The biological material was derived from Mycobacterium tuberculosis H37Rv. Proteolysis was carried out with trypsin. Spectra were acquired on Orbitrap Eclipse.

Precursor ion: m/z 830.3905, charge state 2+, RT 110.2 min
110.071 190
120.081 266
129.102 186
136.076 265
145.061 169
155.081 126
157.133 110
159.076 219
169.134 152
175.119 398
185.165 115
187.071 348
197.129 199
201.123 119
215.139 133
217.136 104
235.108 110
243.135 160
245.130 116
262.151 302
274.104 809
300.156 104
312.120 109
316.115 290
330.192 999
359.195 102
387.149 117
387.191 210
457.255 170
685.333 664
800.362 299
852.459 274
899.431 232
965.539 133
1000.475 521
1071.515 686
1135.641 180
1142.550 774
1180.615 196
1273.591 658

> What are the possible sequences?
* SGEIMAATVDFFESR: 99%

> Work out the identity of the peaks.
immonium F = 120.081, b2 = 145.061, internal-GE-CO = 159.076, y1 = 175.119, internal-GE = 187.071, internal-TV = 201.123, internal-EI-CO = 215.139, internal-IM-CO = 217.136, internal-EI = 243.135, internal-IM = 245.130, y2 = 262.151, b3 = 274.104, internal-GEI = 300.156, a4 = 359.195, b4 = 387.191, y5 = 685.333, y6 = 800.362, y7 = 899.431, y8 = 1000.475, y9 = 1071.515, y10 = 1142.550, y11 = 1273.591